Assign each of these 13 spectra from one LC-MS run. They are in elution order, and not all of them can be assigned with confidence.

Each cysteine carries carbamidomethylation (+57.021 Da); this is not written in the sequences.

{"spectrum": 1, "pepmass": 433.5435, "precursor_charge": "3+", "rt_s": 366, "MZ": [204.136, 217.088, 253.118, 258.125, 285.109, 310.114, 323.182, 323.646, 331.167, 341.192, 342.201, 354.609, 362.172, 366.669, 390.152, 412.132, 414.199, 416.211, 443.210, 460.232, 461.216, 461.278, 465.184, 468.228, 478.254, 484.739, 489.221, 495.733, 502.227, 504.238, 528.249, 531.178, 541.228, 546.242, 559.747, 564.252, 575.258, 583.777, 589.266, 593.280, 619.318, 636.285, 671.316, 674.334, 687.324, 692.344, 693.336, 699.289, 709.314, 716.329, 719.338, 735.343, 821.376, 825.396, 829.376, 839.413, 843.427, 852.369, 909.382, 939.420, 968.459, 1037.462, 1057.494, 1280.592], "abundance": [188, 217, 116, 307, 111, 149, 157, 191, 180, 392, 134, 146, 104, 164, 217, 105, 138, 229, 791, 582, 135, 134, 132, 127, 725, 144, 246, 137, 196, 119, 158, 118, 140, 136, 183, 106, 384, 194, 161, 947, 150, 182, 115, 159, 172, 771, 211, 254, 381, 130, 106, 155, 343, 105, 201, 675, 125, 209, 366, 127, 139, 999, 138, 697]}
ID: DKSEFVDHHGK (confidence 0.99)
Calculated mass: 1297.6051 Da
Precursor error: +2.7 ppm
Explained intensity: 45%
Bonds covered: 8 of 10
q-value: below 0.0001
Annotated peaks: 204.136 is y2, 323.182 is y3-H2O, 331.167 is b3, 341.192 is y3, 362.172 is int FVD, 390.152 is int DHH, 478.254 is y4, 484.739 is y8^2, 489.221 is int VDHH, 528.249 is y9^2, 575.258 is y5-H2O, 583.777 is y10-NH3^2, 589.266 is b5-H2O, 593.280 is y5, 674.334 is y6-H2O, 692.344 is y6, 821.376 is b7, 839.413 is y7, 968.459 is y8, 1037.462 is y9-H2O

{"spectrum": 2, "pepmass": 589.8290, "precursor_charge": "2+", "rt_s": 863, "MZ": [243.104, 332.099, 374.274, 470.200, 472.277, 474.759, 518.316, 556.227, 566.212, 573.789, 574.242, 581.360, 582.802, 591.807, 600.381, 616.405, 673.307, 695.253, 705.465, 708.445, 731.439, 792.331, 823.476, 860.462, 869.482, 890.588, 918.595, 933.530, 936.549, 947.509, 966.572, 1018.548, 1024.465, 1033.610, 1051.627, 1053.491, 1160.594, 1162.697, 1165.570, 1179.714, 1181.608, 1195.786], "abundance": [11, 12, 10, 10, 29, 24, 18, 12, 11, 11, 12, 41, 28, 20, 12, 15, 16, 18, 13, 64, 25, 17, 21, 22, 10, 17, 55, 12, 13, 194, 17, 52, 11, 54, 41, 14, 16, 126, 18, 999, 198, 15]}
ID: GGQIKGNITYK (confidence 0.90)
Calculated mass: 1177.6455 Da
Precursor error: -1.8 ppm
Explained intensity: 2%
Bonds covered: 3 of 10
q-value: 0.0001
Annotated peaks: 243.104 is b3, 823.476 is y7, 869.482 is b9, 936.549 is y8

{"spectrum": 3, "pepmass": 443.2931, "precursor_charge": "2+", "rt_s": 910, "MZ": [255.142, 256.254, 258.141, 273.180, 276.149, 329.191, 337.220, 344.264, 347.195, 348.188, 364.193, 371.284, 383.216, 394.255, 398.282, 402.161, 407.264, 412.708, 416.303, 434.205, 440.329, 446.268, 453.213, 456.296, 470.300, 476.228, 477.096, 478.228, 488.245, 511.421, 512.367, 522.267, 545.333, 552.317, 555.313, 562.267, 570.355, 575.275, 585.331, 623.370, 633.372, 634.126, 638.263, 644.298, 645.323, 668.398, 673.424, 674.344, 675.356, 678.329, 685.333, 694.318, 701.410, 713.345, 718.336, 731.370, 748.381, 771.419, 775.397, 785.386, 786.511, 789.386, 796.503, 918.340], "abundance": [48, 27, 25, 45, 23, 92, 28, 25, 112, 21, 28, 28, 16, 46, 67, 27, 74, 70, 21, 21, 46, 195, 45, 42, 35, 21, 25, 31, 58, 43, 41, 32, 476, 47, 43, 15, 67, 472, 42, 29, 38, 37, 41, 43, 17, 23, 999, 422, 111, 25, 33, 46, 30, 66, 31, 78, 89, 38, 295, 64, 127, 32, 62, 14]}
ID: VLKVVAEK (confidence 0.98)
Calculated mass: 884.5695 Da
Precursor error: +2.4 ppm
Explained intensity: 38%
Bonds covered: 5 of 7
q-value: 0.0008
Annotated peaks: 258.141 is y2-H2O, 337.220 is y6^2, 347.195 is y3, 398.282 is int KVVA, 440.329 is b4, 446.268 is y4, 545.333 is y5, 673.424 is y6, 786.511 is y7

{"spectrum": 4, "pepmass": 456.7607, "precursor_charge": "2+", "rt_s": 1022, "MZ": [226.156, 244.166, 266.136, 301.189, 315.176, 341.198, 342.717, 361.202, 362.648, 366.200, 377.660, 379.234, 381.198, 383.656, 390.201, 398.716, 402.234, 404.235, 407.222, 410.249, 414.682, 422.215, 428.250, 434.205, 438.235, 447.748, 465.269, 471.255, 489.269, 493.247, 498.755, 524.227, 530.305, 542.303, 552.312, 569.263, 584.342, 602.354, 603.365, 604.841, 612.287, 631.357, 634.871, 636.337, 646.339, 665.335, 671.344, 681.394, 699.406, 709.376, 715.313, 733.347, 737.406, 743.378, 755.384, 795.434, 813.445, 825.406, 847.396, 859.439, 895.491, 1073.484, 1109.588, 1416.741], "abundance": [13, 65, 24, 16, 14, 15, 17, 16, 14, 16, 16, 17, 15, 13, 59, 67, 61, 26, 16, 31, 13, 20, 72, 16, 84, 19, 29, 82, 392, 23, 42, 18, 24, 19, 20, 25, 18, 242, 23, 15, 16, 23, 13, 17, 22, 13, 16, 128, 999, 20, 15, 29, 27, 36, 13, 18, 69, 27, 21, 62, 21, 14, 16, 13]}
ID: VNPISGTPK (confidence 0.99)
Calculated mass: 911.5076 Da
Precursor error: -0.9 ppm
Explained intensity: 65%
Bonds covered: 6 of 8
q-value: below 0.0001
Annotated peaks: 226.156 is y2-H2O, 244.166 is y2, 341.198 is y7-H2O^2, 398.716 is y8-NH3^2, 402.234 is y4, 407.222 is y8^2, 447.748 is parent-H2O^2, 471.255 is y5-H2O, 489.269 is y5, 584.342 is y6-H2O, 602.354 is y6, 681.394 is y7-H2O, 699.406 is y7, 795.434 is y8-H2O, 813.445 is y8

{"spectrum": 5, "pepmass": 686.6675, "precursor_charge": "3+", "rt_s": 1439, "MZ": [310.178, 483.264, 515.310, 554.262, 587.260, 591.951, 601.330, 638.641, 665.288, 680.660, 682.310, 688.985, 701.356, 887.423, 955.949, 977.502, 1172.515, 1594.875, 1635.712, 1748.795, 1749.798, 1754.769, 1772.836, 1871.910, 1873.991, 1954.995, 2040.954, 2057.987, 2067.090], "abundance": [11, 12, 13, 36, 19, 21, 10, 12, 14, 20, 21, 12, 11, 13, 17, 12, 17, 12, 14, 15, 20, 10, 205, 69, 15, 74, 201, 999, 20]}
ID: WVTENKKPDGSDYDIYK (confidence 0.90)
Calculated mass: 2056.9742 Da
Precursor error: +3.1 ppm
Explained intensity: 72%
Bonds covered: 6 of 16
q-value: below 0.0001
Annotated peaks: 310.178 is y2, 483.264 is b8-H2O^2, 680.660 is parent-H2O^3, 701.356 is y5, 1172.515 is y10, 1635.712 is b14, 1748.795 is b15, 1749.798 is b15 isotope, 1772.836 is y15, 1871.910 is y16, 2057.987 is parent

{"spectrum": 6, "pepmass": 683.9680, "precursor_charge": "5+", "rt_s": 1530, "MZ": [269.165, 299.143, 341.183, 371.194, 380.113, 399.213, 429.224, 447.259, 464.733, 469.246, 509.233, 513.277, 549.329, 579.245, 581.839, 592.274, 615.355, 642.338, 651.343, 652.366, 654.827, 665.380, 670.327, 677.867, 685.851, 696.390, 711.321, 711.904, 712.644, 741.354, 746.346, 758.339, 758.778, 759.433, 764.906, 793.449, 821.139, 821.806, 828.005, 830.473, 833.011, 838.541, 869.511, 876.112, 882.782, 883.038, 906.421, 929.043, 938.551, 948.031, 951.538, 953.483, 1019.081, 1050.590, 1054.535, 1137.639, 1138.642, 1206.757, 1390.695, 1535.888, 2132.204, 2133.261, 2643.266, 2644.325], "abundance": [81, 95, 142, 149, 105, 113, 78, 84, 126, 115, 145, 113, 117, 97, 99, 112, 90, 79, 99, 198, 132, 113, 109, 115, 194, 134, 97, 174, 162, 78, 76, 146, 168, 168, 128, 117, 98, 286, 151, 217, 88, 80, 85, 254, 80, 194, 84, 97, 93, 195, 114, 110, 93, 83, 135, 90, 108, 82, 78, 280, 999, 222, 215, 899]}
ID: NFVPDPAQSSVAAPAAQTKPAAAKPAVSKPAAQTK (confidence 0.90)
Calculated mass: 3414.8260 Da
Precursor error: -6.5 ppm
Explained intensity: 27%
Bonds covered: 9 of 34
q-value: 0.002
Annotated peaks: 447.259 is y4, 509.233 is int PDPAQ, 549.329 is y11^2, 615.355 is y6, 670.327 is b6, 741.354 is b7, 758.778 is y24^3, 759.433 is y16-H2O^2, 830.473 is y8, 938.551 is y19-NH3^2, 1137.639 is y24^2, 1535.888 is y16, 2132.204 is y22

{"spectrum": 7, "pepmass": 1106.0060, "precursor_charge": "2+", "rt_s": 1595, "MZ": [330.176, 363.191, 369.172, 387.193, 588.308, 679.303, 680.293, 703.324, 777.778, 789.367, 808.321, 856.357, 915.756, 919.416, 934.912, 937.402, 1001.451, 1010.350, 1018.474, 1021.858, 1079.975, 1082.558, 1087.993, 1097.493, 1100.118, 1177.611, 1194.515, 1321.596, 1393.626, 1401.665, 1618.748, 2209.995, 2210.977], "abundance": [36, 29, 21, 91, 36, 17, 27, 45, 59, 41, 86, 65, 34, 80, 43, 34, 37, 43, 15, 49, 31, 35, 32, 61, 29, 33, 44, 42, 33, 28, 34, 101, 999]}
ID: SGIEISDSTQSNAIENSDSEK (confidence 0.90)
Calculated mass: 2209.9822 Da
Precursor error: +6.9 ppm
Explained intensity: 23%
Bonds covered: 8 of 20
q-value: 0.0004
Annotated peaks: 363.191 is y3, 369.172 is b4-H2O, 387.193 is b4, 679.303 is y6, 703.324 is y13-NH3^2, 789.367 is b8, 808.321 is y7, 856.357 is y16^2, 1001.451 is b10-NH3, 1018.474 is b10, 1097.493 is parent-NH3^2, 1321.596 is y12

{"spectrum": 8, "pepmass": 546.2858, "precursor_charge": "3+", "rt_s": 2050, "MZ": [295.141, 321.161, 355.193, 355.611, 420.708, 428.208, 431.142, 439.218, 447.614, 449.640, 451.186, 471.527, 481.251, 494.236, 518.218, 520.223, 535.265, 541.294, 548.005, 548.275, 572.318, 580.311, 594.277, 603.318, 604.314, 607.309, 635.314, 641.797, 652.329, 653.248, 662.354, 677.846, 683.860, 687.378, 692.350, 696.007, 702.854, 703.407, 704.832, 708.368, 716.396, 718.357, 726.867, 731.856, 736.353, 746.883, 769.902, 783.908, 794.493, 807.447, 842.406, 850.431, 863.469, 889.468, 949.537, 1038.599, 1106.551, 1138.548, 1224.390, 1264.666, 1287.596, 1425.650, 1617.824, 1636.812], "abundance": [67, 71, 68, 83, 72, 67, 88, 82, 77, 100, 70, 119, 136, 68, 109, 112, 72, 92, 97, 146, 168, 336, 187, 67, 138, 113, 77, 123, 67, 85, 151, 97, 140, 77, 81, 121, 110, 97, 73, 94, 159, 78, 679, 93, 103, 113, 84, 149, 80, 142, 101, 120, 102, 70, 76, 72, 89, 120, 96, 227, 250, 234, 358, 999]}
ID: AISTSGKEFLEGIER (confidence 0.90)
Calculated mass: 1635.8468 Da
Precursor error: -6.9 ppm
Explained intensity: 20%
Bonds covered: 5 of 14
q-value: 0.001
Annotated peaks: 355.193 is b4-H2O, 580.311 is y10-H2O^2, 603.318 is y5, 716.396 is y6, 718.357 is y13-NH3^2, 726.867 is y13^2, 863.469 is y7, 1264.666 is y11

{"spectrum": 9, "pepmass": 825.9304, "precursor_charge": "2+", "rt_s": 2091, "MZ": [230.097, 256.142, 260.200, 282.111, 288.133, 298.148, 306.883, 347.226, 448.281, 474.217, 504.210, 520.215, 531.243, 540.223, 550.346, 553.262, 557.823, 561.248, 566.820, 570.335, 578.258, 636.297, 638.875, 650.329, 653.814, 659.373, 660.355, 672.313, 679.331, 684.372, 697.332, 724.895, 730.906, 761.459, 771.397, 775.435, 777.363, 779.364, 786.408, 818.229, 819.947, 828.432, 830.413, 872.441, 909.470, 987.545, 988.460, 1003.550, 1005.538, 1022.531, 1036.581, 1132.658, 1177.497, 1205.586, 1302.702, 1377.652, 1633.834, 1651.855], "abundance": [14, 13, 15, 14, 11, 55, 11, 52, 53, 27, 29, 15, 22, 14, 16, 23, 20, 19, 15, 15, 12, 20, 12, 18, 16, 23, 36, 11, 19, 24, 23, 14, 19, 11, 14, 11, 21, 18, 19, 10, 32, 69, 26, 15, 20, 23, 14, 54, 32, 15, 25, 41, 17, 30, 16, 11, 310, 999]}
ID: EGFWKENNVVTSLK (confidence 0.90)
Calculated mass: 1649.8413 Da
Precursor error: +3.0 ppm
Explained intensity: 10%
Bonds covered: 7 of 13
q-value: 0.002
Annotated peaks: 260.200 is y2, 347.226 is y3, 448.281 is y4, 520.215 is b4, 557.823 is y10-NH3^2, 659.373 is y11^2, 777.363 is b6, 1003.550 is y9

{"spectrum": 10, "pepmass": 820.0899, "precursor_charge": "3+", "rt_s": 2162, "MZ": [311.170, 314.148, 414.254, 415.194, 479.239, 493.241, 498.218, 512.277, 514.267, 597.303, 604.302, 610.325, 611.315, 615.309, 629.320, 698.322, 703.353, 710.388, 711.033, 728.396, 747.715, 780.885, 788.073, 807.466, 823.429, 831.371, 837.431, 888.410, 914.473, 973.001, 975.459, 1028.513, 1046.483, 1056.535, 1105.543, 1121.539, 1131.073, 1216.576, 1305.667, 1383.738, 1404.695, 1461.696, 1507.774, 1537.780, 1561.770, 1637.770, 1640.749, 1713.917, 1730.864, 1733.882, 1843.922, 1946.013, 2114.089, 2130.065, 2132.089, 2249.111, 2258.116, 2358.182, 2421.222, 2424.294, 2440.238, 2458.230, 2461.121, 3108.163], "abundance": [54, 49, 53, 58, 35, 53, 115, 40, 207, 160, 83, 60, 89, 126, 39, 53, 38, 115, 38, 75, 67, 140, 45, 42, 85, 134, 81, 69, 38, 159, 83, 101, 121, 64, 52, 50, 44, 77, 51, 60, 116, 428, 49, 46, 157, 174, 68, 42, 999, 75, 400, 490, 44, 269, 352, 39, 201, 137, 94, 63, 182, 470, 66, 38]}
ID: VTQGQTIGLVGSTGLASGPHVCYR (confidence 0.99)
Calculated mass: 2457.2434 Da
Precursor error: +1.8 ppm
Explained intensity: 53%
Bonds covered: 14 of 23
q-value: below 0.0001
Annotated peaks: 311.170 is b3-H2O, 314.148 is int QGQ, 415.194 is int TQGQ, 498.218 is y3, 514.267 is b5, 597.303 is b6-H2O, 615.309 is b6, 710.388 is b7-H2O, 728.396 is b7, 780.885 is y15^2, 837.431 is y16^2, 888.410 is y7, 973.001 is y19^2, 975.459 is y8, 1028.513 is y20-NH3^2, 1046.483 is y9, 1056.535 is y21-H2O^2, 1216.576 is y11, 1404.695 is y13, 1461.696 is y14, 1730.864 is y17, 1843.922 is y18, 2130.065 is y21, 2258.116 is y22

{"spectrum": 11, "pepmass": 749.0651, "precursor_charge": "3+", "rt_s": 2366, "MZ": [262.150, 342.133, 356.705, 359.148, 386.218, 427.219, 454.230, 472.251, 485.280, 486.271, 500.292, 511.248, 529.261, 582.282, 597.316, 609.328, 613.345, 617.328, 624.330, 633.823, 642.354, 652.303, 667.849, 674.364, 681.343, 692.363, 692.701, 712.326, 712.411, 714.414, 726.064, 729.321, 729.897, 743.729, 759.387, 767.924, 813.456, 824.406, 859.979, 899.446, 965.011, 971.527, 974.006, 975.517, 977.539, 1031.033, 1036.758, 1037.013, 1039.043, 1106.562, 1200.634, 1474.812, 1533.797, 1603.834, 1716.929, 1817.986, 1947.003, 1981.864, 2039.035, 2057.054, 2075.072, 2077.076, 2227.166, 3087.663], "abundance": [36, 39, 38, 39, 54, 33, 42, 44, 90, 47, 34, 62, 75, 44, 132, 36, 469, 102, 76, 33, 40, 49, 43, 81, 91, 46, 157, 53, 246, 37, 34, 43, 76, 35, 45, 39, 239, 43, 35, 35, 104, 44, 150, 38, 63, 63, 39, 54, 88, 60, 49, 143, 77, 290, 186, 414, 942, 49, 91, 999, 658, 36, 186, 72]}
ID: AVQETIEQLKEYTVQVNPR (confidence 0.99)
Calculated mass: 2244.1750 Da
Precursor error: -0.7 ppm
Explained intensity: 70%
Bonds covered: 13 of 18
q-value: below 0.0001
Annotated peaks: 356.705 is y6^2, 386.218 is y3, 485.280 is y4, 511.248 is b5-H2O, 529.261 is b5, 613.345 is y5, 617.328 is y10^2, 624.330 is b6-H2O, 642.354 is b6, 692.363 is y17^3, 712.411 is y6, 813.456 is y7, 899.446 is b8, 965.011 is y16-H2O^2, 974.006 is y16^2, 1474.812 is y12, 1533.797 is b13, 1603.834 is y13, 1716.929 is y14, 1817.986 is y15, 1947.003 is y16, 2057.054 is y17-H2O, 2075.072 is y17

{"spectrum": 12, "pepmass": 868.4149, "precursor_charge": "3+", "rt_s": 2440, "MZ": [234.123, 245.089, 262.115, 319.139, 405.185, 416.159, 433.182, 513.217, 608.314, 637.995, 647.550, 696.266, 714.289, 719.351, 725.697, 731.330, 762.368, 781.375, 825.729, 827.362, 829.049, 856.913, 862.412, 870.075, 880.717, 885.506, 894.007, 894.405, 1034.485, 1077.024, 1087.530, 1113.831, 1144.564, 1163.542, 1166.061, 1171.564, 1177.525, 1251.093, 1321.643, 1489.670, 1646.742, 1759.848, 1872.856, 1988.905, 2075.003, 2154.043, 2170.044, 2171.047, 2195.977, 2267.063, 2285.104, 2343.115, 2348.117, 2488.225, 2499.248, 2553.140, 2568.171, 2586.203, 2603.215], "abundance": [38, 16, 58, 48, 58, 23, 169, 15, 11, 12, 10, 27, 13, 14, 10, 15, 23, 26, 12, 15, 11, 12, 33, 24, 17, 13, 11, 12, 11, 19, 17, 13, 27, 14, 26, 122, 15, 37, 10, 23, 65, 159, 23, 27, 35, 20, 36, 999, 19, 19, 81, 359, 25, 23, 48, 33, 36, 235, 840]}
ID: NFGNPSNIIGTDDMMLNLHKDEK (confidence 0.60)
Annotated peaks: 234.123 is a2, 245.089 is b2-NH3, 262.115 is b2, 319.139 is b3, 405.185 is a4, 416.159 is b4-NH3, 433.182 is b4, 513.217 is b5-NH3, 714.289 is b7-NH3, 762.368 is y20^3, 781.375 is y21^3, 827.362 is b8-NH3, 862.412 is parent-H2O^3, 1034.485 is b19-NH3^2, 1077.024 is y19-H2O^2, 1171.564 is y21^2, 1646.742 is y14, 1759.848 is y15, 2154.043 is y19-NH3, 2171.047 is y19, 2267.063 is y20-H2O, 2285.104 is y20, 2603.215 is parent

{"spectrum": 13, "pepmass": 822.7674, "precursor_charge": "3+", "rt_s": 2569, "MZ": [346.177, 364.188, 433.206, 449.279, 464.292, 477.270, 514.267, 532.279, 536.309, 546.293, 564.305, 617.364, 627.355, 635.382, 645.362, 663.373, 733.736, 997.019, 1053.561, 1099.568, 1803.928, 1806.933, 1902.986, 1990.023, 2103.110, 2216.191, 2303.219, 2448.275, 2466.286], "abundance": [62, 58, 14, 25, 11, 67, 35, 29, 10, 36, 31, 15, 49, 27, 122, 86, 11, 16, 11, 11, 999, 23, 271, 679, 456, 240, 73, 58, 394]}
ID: YSILSVPVASTFTPSKGNAQGVDK (confidence 0.90)
Calculated mass: 2465.2802 Da
Precursor error: +0.1 ppm
Explained intensity: 93%
Bonds covered: 8 of 23
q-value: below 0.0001
Annotated peaks: 346.177 is b3-H2O, 364.188 is b3, 433.206 is int FTPS, 449.279 is a4, 477.270 is b4, 536.309 is a5, 546.293 is y5, 564.305 is b5, 635.382 is a6, 645.362 is b6-H2O, 663.373 is b6, 1053.561 is b21^2, 1803.928 is y18, 1902.986 is y19, 1990.023 is y20, 2103.110 is y21, 2216.191 is y22, 2303.219 is y23, 2466.286 is parent

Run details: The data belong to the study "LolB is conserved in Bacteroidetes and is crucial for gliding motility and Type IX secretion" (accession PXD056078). Sampled organism(s): Flavobacterium johnsoniae. Protease: trypsin. Note that the instrument was timsTOF Pro.